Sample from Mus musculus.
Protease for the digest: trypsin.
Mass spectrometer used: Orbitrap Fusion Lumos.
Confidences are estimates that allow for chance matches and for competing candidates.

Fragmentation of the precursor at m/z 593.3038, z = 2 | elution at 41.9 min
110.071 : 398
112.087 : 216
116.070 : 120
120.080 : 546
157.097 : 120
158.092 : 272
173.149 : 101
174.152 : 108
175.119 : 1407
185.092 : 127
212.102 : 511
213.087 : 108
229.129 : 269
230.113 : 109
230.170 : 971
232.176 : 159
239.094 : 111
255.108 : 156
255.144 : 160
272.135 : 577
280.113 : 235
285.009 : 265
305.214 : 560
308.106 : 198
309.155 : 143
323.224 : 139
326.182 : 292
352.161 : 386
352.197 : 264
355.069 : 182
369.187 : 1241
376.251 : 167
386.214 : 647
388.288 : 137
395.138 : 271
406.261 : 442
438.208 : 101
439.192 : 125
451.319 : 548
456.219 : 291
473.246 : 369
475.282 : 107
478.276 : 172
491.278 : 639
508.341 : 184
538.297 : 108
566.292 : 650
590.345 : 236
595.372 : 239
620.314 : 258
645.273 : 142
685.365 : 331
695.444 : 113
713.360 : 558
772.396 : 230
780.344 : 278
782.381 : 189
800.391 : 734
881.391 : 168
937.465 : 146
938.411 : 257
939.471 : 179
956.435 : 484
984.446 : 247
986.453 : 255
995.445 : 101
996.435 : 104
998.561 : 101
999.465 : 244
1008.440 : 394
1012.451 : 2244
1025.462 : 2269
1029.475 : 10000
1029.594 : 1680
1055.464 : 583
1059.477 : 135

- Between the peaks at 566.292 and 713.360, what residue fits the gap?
  Spacing 147.068 -> phenylalanine (F), residue mass 147.068.

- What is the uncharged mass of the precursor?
  From (m/z − 1.00728) × 2 we get 1184.593 Da.

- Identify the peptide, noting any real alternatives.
  #1 (+304.21)-TC(+57.02)FSPNR (99%)

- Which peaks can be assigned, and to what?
  * 175.119 = y1
* 386.214 = y3
* 473.246 = y4
* 620.314 = y5
* 780.344 = y6
* 406.261 = b1
* 566.292 = b2
* 713.360 = b3
* 800.391 = b4
* 158.092 = y1-NH3
* 272.135 = y2-NH3
* 369.187 = y3-NH3
* 456.219 = y4-NH3
* 782.381 = b4-H2O
* 538.297 = a2
* 685.365 = a3
* 772.396 = a4
* 395.138 = int C(+57.02)FS
* 112.087 = imm. R-NH3
* 120.080 = imm. F
* 305.214 = cleaved tag

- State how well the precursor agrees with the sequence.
  The expected m/z is 593.3039, making the error -0.2 ppm.

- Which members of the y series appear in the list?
  y1, y3, y4, y5 and y6.

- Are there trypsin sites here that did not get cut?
  Missed sites: 0.